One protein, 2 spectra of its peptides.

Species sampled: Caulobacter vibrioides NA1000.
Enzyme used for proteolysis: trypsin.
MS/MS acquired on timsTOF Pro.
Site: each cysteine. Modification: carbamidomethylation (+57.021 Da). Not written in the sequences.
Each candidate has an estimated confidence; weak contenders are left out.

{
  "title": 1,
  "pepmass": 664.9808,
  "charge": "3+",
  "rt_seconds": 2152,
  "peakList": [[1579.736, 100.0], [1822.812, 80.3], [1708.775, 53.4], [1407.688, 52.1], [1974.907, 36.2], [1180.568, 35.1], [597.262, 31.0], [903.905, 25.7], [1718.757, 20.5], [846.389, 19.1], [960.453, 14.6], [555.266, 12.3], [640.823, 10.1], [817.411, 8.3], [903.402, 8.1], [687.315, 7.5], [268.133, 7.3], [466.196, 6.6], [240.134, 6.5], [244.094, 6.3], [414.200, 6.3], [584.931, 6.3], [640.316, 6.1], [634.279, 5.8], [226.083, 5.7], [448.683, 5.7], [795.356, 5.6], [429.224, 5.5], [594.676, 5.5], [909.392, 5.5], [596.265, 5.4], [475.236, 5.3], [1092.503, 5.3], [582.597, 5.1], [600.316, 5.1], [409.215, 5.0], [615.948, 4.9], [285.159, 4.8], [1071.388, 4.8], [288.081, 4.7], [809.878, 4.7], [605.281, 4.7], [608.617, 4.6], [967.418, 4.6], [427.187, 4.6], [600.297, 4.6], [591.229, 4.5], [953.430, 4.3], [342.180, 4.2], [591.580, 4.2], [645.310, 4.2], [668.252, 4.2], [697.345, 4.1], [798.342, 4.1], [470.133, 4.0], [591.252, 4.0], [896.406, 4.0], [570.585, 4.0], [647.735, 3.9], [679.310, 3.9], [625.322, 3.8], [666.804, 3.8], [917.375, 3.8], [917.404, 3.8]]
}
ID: GLNEGDQVAYELEEDRR (prob. 99%)
Peak assignments: [(226.083, "internal-NE-18"), (244.094, "internal-NE"), (268.133, "b3-17"), (285.159, "b3"), (409.215, "y6^2"), (414.200, "b4"), (429.224, "y3-17"), (555.266, "y8^2"), (640.316, "y10^2"), (687.315, "y5-17"), (795.356, "b8-18"), (817.411, "y6"), (846.389, "y14-17^2"), (903.402, "y15-17^2"), (1092.503, "y8-17"), (1180.568, "y9"), (1407.688, "y11"), (1579.736, "y13"), (1708.775, "y14"), (1822.812, "y15")]

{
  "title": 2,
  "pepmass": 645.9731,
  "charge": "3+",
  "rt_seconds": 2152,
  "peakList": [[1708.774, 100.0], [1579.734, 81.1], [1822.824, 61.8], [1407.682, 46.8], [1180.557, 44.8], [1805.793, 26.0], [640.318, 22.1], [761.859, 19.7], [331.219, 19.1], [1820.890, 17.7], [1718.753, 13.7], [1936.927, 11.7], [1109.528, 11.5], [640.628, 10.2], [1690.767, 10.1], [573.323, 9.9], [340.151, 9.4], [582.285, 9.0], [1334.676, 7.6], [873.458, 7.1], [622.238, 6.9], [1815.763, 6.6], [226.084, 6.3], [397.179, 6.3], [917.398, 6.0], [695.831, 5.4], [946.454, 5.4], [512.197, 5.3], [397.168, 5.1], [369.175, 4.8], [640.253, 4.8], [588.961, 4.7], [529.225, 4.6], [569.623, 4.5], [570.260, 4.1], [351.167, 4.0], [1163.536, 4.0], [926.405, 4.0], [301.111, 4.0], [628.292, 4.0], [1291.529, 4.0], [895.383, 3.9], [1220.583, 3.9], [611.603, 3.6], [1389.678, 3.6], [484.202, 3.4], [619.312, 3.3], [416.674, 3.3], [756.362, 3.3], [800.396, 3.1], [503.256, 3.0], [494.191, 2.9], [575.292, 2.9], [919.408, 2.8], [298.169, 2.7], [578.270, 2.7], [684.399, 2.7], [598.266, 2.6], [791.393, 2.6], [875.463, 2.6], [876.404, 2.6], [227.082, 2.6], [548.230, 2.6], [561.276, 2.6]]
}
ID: LNEGDQVAYELEEDRR (prob. 99%)
Peak assignments: [(331.219, "y2"), (340.151, "b3-17"), (397.168, "b4-17"), (512.197, "b5-17"), (529.225, "b5"), (570.260, "y14^3"), (575.292, "y4"), (640.253, "b6-17"), (640.318, "y10^2"), (695.831, "y11-17^2"), (756.362, "b7"), (761.859, "y12^2"), (800.396, "y6-17"), (946.454, "y7"), (1109.528, "y8"), (1163.536, "y9-17"), (1180.557, "y9"), (1389.678, "y11-18"), (1407.682, "y11"), (1579.734, "y13"), (1690.767, "y14-18"), (1708.774, "y14"), (1805.793, "y15-17"), (1822.824, "y15")]

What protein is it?
Cold shock protein (cspC, D9HP82).

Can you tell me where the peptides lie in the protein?
GLNEGDQVAYELEEDRR (41-57), LNEGDQVAYELEEDRR (42-57).

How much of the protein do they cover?
They cover 10% of the protein, 17 of its 176 residues.